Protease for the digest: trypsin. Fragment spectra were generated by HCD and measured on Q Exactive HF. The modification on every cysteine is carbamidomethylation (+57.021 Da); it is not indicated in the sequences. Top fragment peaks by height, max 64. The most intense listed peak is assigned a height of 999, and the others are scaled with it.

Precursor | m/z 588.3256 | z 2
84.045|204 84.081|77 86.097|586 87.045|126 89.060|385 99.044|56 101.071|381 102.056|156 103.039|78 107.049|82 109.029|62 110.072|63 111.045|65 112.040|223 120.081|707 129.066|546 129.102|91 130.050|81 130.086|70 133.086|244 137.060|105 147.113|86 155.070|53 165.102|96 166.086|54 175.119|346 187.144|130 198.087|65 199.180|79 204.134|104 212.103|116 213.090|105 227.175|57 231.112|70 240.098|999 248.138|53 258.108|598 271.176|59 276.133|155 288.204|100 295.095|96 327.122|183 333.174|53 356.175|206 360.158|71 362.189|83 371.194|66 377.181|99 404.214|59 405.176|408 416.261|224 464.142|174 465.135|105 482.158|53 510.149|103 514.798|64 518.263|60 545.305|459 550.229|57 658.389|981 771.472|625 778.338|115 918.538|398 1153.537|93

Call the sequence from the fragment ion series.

The precursor at m/z 588.3256 with charge 2+ has a neutral mass of 1174.637 Da.

y-ion ladder, read starting at the C-terminus, from H2O plus a proton (19.018):
y1 175.119: +156.101 = R
y2 288.204: +113.085 = L/I
y3 416.261: +128.057 = Q
y4 545.305: +129.044 = E
y5 658.389: +113.084 = L/I
y6 771.472: +113.083 = L/I
y7 918.538: +147.066 = F
Whole peptide (MH+) minus the last y ion: 257.11 = possibly A + W, or E + Q

The b series is read from the N-terminus and starts from a proton (1.007):
b1 130.050: +129.043 = maybe E
b2 258.108: +128.058 = Q
b3 405.176: +147.068 = F
b4 518.263: +113.087 = L/I

The steps fix [gap 129.043]QFLLEQLR, where a mass stands for residues that they leave open. L is written for L/I.

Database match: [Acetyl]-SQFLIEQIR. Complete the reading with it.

129.043: [Acetyl]-S, 129.043 by calculation
The peptide's calculated mass is 1174.635 Da.

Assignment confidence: confident
Identified fragments:
immonium E-H2O: 84.045
immonium L/I: 86.097
immonium Q: 101.071
a1: 102.056
immonium F: 120.081
b1: 130.050
y1: 175.119
internal LI-CO: 199.180
internal LI: 227.175
b2-H2O: 240.098
internal QF-CO: 248.138
b2: 258.108
y2-NH3: 271.176
internal QF: 276.133
y2: 288.204
internal IEQ: 371.194
a3: 377.181
b3: 405.176
y3: 416.261
y8-H2O++: 514.798
b4: 518.263
y4: 545.305
y5: 658.389
y6: 771.472
y7: 918.538